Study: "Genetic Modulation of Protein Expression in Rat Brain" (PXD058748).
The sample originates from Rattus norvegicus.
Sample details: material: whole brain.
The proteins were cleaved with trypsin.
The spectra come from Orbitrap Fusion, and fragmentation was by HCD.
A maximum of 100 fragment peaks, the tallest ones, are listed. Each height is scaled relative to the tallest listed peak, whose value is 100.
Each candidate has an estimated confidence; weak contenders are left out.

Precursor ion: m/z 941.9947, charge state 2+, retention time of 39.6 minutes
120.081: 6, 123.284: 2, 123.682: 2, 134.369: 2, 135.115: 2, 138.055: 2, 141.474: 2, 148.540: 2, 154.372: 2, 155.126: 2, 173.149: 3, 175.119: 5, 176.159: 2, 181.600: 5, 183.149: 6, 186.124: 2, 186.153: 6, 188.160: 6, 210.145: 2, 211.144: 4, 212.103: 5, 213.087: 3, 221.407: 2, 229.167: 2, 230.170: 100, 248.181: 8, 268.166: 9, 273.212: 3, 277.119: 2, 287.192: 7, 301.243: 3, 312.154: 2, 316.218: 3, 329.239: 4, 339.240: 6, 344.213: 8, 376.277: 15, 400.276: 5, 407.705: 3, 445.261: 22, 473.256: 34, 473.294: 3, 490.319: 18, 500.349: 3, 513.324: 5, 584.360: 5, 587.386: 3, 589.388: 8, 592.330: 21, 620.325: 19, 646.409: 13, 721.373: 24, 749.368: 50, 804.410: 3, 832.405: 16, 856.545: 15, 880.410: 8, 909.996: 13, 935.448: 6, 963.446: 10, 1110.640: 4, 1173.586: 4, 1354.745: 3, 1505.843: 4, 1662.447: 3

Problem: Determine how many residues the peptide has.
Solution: The peptide is 13 residues long.

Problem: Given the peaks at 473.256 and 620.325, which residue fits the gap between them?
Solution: The gap is 147.069, which matches phenylalanine (F), residue mass 147.068.

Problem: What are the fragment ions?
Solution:
- 230.170: whole tag
- 749.368: b(5)+
- 473.256: b(3)+
- 721.373: a(5)+
- 445.261: a(3)+
- 592.330: a(4)+
- 620.325: b(4)+
- 490.319: y(2)+
- 376.277: y(1)+
- 856.545: y(6)+
- 646.409: y(4)+
- 909.996: precursor-CH4SO++
- 963.446: b(7)-CH4SO+
- 268.166: int(PLG)
- 344.213: b(2)+
- 880.410: b(6)+
- 589.388: y(3)+
- 287.192: b(1)+
- 183.149: int(PL-CO)
- 120.081: imm. F
- 1173.586: b(9)-CH4SO+
- 211.144: int(PL)
- 473.294: y(2)-NH3+
- 316.218: a(2)+
- 277.119: int(EF)

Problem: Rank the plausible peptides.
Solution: [TMT6plex]-GGEFEMM[Oxidation]PLGVNK[TMT6plex] (0.98)